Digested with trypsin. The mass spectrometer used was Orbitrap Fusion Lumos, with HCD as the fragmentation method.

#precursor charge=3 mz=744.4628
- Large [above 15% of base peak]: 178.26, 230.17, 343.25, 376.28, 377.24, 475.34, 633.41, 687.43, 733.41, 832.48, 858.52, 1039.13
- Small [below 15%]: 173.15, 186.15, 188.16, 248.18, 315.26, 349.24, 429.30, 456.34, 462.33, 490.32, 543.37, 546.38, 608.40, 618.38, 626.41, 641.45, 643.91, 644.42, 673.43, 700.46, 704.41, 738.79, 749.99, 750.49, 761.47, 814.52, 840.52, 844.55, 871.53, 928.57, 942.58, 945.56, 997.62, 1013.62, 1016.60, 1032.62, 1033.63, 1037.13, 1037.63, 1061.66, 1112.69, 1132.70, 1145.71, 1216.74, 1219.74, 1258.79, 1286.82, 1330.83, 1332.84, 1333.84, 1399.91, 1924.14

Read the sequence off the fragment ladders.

For precursor m/z 744.4628 and charge 3+: neutral mass 2230.367 Da.

The y series is read from the C-terminus and starts from water plus a proton (19.018):
y1 376.28: +357.26 = K(+229.16)
y2 475.34: +99.06 = V
y4 633.41: +158.07 = perhaps A + S, or G + T (order unknown)
y5 761.47: +128.06 = Q
y6 858.52: +97.05 = P
y8 1286.82: +428.30 = perhaps A + K(+229.16) (order unknown)
y9 1399.91: +113.09 = L/I
Beyond the last y ion, up to the whole peptide (MH+): 831.46 = a stretch that the mass alone does not identify

From a start of one proton (1.007), the b ions read from the N-terminal end:
b1 377.24: +376.23 = F with the terminal +229.16
b2 490.32: +113.08 = L/I
b3 618.38: +128.06 = Q
b4 733.41: +115.03 = D
b5 832.48: +99.07 = V
b6 945.56: +113.08 = L/I
b7 1016.60: +71.04 = A

From b 1016.60, y 858.52 and the neutral mass: 357.26 = K(+229.16)

The steps fix [TMT6plex]-FLQDVLAK[TMT6plex]PQ[158.07 Da]VK[TMT6plex], where a mass stands for residues that they leave open. Leu and Ile weigh the same, so both are written L.

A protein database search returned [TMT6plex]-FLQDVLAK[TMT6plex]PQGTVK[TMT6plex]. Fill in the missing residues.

GT weighs 158.069, for the gap of 158.07.
Total: 2230.366 Da calculated, 2230.367 Da from the precursor.

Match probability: 0.99
Fragment annotation:
230.17 tag ion
349.24 a1
376.28 y1
377.24 b1
429.30 internal AK[TMT6plex]
462.33 a2
475.34 y2
490.32 b2
608.40 y7^2
618.38 b3
633.41 y4
641.45 internal VLAK[TMT6plex]
643.91 y8^2
687.43 b8^2
700.46 y9^2
733.41 b4
738.79 precursor-NH3^3
749.99 y10^2
750.49 y10^2 isotope
761.47 y5
832.48 b5
840.52 y6-H2O
858.52 y6
871.53 y12^2
945.56 b6
1016.60 b7
1286.82 y8
1399.91 y9
Likely interfering peptide: [TMT6plex]-LLSTVAQAVK[TMT6plex] [z=2] - b2 456.34, b3 543.37, y3 546.38, b4 644.42, b6 814.52, y6 844.55, b7 942.58, b8 1013.62, y8 1032.62, b9 1112.69, y9 1145.71